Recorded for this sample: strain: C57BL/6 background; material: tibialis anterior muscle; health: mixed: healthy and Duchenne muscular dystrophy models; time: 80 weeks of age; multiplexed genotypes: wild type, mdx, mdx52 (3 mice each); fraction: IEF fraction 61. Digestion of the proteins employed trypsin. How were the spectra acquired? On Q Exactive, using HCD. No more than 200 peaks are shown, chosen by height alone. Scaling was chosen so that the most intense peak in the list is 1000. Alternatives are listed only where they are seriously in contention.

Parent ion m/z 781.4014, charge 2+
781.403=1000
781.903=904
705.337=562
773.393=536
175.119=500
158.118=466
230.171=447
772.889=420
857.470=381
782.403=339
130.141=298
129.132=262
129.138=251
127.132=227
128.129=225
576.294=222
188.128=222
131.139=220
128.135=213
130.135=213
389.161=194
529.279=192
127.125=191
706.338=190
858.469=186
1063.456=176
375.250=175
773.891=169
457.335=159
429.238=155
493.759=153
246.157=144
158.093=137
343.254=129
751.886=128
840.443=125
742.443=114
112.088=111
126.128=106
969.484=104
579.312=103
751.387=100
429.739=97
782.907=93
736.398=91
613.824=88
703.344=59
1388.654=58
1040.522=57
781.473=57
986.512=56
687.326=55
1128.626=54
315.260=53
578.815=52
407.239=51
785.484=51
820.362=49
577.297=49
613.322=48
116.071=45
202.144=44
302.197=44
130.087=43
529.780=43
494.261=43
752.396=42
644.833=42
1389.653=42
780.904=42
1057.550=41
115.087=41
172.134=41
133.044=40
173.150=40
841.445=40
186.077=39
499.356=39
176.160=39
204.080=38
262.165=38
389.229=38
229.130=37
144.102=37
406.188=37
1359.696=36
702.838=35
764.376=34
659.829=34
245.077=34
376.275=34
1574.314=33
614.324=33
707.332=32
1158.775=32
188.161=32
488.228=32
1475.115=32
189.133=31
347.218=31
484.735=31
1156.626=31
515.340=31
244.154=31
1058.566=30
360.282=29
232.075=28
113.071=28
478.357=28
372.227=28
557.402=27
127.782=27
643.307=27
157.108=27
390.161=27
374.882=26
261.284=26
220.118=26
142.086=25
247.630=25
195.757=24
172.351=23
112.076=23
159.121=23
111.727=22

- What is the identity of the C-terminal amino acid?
  It is arginine (R).

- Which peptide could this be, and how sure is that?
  {"(tmt)-LRGGEDEAVC(cam)AR": "confident"}

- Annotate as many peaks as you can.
  175.119 -> y1 | 246.157 -> y2 | 406.188 -> y3 | 576.294 -> y5 | 705.337 -> y6 | 820.362 -> y7 | 1063.456 -> y10 | 343.254 -> b1 | 499.356 -> b2 | 742.443 -> b5 | 857.470 -> b6 | 429.238 -> b6++ | 986.512 -> b7 | 493.759 -> b7++ | 1057.550 -> b8 | 529.279 -> b8++ | 1156.626 -> b9 | 578.815 -> b9++ | 157.108 -> y1-H2O | 158.093 -> y1-NH3 | 229.130 -> y2-NH3 | 389.161 -> y3-NH3 | 488.228 -> y4-NH3 | 687.326 -> y6-H2O | 840.443 -> b6-NH3 | 969.484 -> b7-NH3 | 1040.522 -> b8-NH3 | 315.260 -> a1 | 1128.626 -> a9 | 772.889 -> precursor-NH3++ | 781.403 -> precursor++ | 204.080 -> int. C(cam)A-CO | 232.075 -> int. C(cam)A | 245.077 -> int. ED | 112.088 -> imm(R-NH3) | 133.044 -> imm(C(cam)) | 230.171 -> intact tag | 126.128 -> tag reporter | 127.125 -> tag reporter | 127.132 -> tag reporter | 128.129 -> tag reporter | 128.135 -> tag reporter | 129.132 -> tag reporter | 129.138 -> tag reporter | 130.135 -> tag reporter | 130.141 -> tag reporter | 131.139 -> tag reporter | 429.739 -> b6++ 13C | 494.261 -> b7++ 13C | 529.780 -> b8++ 13C | 577.297 -> y5 13C | 706.338 -> y6 13C | 773.393 -> precursor-NH3++ 13C | 773.891 -> precursor-NH3++ 13C2 | 781.903 -> precursor++ 13C | 782.403 -> precursor++ 13C2 | 782.907 -> precursor++ 13C3 | 841.445 -> b6-NH3 13C | 858.469 -> b6 13C

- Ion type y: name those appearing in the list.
  y1, y2, y3, y5, y6, y7 and y10.

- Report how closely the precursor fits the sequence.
  We calculate m/z 781.4013, so the error is +0.1 ppm.

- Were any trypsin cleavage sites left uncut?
  Number missed: 1, directly after R2.

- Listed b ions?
  b1, b2, b5, b6, b7, b8 and b9.